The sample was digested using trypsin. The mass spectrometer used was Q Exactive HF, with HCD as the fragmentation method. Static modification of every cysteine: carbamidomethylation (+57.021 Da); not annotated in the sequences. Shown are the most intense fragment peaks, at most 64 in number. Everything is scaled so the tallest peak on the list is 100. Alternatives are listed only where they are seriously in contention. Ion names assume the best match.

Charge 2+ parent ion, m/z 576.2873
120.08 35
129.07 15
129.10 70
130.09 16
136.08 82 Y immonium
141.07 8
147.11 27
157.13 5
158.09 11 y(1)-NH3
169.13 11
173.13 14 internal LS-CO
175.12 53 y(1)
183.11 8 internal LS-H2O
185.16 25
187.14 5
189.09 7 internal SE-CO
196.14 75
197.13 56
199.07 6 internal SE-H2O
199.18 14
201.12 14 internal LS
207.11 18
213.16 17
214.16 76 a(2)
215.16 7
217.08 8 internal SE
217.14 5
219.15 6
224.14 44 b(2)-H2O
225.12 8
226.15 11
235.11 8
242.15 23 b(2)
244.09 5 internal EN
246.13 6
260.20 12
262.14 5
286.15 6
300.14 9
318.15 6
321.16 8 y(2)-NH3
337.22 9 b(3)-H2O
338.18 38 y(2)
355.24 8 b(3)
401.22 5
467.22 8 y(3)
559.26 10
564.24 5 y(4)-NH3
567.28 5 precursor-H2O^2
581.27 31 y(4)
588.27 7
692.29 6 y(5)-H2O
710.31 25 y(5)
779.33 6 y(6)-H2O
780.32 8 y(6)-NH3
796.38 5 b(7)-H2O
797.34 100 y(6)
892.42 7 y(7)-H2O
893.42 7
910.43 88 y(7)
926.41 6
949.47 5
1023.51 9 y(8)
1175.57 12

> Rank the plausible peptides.
* QLLSENEYR - 99%

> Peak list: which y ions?
y1, y2, y3, y4, y5, y6, y7 and y8.